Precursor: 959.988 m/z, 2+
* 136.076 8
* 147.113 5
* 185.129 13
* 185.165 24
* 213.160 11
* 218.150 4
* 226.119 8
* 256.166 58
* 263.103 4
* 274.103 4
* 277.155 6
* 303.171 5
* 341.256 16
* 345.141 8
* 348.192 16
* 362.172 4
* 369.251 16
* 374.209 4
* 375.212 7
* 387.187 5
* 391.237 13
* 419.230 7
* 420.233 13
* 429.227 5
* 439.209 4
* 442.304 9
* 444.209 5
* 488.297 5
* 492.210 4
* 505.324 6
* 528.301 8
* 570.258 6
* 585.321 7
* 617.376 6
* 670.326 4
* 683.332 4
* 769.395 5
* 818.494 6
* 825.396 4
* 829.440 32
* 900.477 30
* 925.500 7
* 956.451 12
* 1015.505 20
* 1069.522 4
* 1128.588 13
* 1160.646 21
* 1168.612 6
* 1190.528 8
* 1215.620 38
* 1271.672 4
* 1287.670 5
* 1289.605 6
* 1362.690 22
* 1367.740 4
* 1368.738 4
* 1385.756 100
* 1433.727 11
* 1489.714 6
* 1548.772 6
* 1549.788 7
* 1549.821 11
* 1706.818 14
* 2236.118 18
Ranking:
- VIGTDAFSLDAPFGHMIK [secure, 99%]
Chemical formula: C88H135N21O25S
Intensity explained: 40%
Protein: Kynurenine formamidase (kynB, A0ABY3YT93)
Protein positions: 174-191
Protein's organism: Streptomyces rimosus
Neutral mass: 1917.961 Da
Order not fixed by the main ion series: V1-I2, G3-D5, P12-F13, M16-I17
Peak identities: 147.113 -> y1, 185.165 -> a2, 213.160 -> b2, 274.103 -> internal-GTD, 345.141 -> internal-GTDA, 348.192 -> internal-FSL, 374.209 -> y3-NH3, 387.187 -> internal-IGTD, 391.237 -> y3, 419.230 -> internal-AFSL, 439.209 -> internal-PFGH, 528.301 -> y4, 585.321 -> y5, 683.332 -> internal-PFGHMI, 829.440 -> y7, 900.477 -> y8, 1015.505 -> y9, 1128.588 -> y10, 1215.620 -> y11, 1362.690 -> y12, 1433.727 -> y13, 1706.818 -> y16

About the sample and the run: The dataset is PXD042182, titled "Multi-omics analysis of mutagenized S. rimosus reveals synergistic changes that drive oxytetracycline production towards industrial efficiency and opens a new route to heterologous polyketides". The biological material was derived from Streptomyces rimosus subsp. rimosus. Sample conditions: material: cells. Digestion: trypsin. MS used: Q Exactive HF. Charge deconvolution was applied to those fragments whose charge was readable.